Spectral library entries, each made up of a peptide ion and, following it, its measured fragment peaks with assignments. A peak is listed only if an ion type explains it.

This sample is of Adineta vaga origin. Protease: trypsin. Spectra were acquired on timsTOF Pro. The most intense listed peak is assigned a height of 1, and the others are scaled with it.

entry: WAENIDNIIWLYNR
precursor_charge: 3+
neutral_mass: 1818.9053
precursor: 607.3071
peakList:
- [230.131, 0.14, "a2"]
- [272.138, 0.07, "y2-NH3"]
- [387.165, 0.13, "b3"]
- [452.225, 0.17, "y3"]
- [565.311, 0.24, "y4"]
- [614.292, 0.22, "b5"]
- [729.327, 0.17, "b6"]
- [751.386, 1.00, "y5"]
- [826.332, 0.15, "b7-NH3"]
- [843.363, 0.35, "b7"]
- [939.408, 0.06, "b8-NH3"]
- [956.443, 0.23, "b8"]
Confidence: near certain, 99%

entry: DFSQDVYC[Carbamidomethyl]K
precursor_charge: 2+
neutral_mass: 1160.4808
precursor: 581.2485
peakList:
- [235.108, 0.30, "a2"]
- [263.102, 0.07, "b2"]
- [307.145, 0.48, "y2"]
- [331.127, 0.26, "internal-SQD"]
- [470.207, 0.55, "y3"]
- [569.270, 0.25, "y4"]
- [572.249, 0.13, "precursor-H2O²⁺"]
- [593.219, 0.21, "b5"]
- [674.274, 0.24, "b6-H2O"]
- [684.304, 0.78, "y5"]
- [795.341, 0.25, "y6-NH3"]
- [812.361, 0.28, "y6"]
- [882.363, 0.09, "y7-NH3"]
- [899.393, 1.00, "y7"]
Confidence: near certain, 99%

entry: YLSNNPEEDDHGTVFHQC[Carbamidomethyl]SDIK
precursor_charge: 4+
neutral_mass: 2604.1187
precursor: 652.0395
peakList:
- [249.160, 0.58, "a2"]
- [260.196, 0.39, "y2"]
- [277.154, 0.21, "b2"]
- [471.171, 0.13, "internal-PEED"]
- [586.203, 0.14, "internal-PEEDD"]
- [619.266, 0.10, "b16³⁺"]
- [622.286, 0.25, "y5"]
- [646.313, 0.08, "y11²⁺"]
- [671.958, 0.39, "y17³⁺"]
- [672.294, 0.65, "b6-NH3"]
- [709.976, 0.18, "y18³⁺"]
- [714.838, 0.34, "y12²⁺"]
- [732.339, 0.13, "y6-H2O"]
- [733.316, 0.09, "y6-NH3"]
- [750.347, 0.39, "y6"]
- [772.354, 0.10, "y13²⁺"]
- [776.993, 0.08, "y20³⁺"]
- [777.331, 0.24, "b14-H2O²⁺"]
- [887.401, 0.19, "y7"]
- [894.386, 0.25, "y15²⁺"]
- [950.406, 0.10, "y16-NH3²⁺"]
- [958.913, 0.08, "y16²⁺"]
- [998.426, 0.22, "y17-H2O²⁺"]
- [1007.435, 1.00, "y17²⁺"]
- [1034.470, 0.18, "y8"]
- [1064.453, 0.14, "y18²⁺"]
- [1064.956, 0.23, "y18²⁺ M+1"]
- [1164.995, 0.07, "y20²⁺"]
Confidence: near certain, 99%

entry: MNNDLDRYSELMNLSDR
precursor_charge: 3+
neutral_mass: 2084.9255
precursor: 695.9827
peakList:
- [377.179, 0.53, "y3"]
- [490.261, 0.32, "y4"]
- [587.280, 0.22, "y5-NH3"]
- [604.305, 1.00, "y5"]
- [610.757, 0.32, "b10-H2O²⁺"]
- [611.258, 0.41, "b10-H2O²⁺ M+1"]
- [619.756, 0.35, "b10²⁺"]
- [690.312, 0.32, "precursor-NH3³⁺"]
- [692.336, 0.37, "y11²⁺"]
- [703.271, 0.14, "b6"]
- [718.313, 0.19, "y6-NH3"]
- [735.351, 0.67, "y6"]
- [740.851, 0.17, "y12-H2O²⁺"]
- [806.401, 0.21, "y13²⁺"]
- [848.427, 0.26, "y7"]
- [863.907, 0.20, "y14²⁺"]
- [864.406, 0.24, "y14²⁺ M+1"]
- [920.923, 0.90, "y15²⁺"]
- [977.947, 0.39, "y16²⁺"]
- [978.451, 0.63, "y16²⁺ M+1"]
Confidence: near certain, 99%

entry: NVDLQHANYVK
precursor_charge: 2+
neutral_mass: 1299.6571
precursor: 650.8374
peakList:
- [214.118, 0.09, "b2"]
- [329.146, 0.46, "b3"]
- [349.151, 0.11, "internal-ANY"]
- [409.243, 0.15, "y3"]
- [442.231, 0.09, "b4"]
- [446.719, 0.08, "b8²⁺"]
- [486.211, 0.11, "internal-HANY"]
- [494.234, 0.07, "internal-DLQH"]
- [523.291, 0.23, "y4"]
- [535.771, 0.12, "y9-NH3²⁺"]
- [544.284, 0.22, "y9²⁺"]
- [570.295, 0.07, "b5"]
- [593.818, 0.21, "y10²⁺"]
- [594.323, 0.48, "y5"]
- [641.832, 0.08, "precursor-H2O²⁺"]
- [642.331, 0.30, "precursor-NH3²⁺"]
- [707.344, 0.15, "b6"]
- [714.346, 0.06, "y6-NH3"]
- [731.382, 1.00, "y6"]
- [778.387, 0.16, "b7"]
- [842.424, 0.19, "y7-NH3"]
- [859.447, 0.50, "y7"]
- [864.434, 0.06, "a8"]
- [892.430, 0.36, "b8"]
- [972.528, 0.18, "y8"]
- [1038.474, 0.07, "b9-NH3"]
- [1055.493, 0.27, "b9"]
- [1069.550, 0.06, "y9-H2O"]
- [1070.515, 0.06, "y9-NH3"]
- [1087.555, 0.67, "y9"]
- [1154.557, 0.11, "b10"]
Confidence: near certain, 99%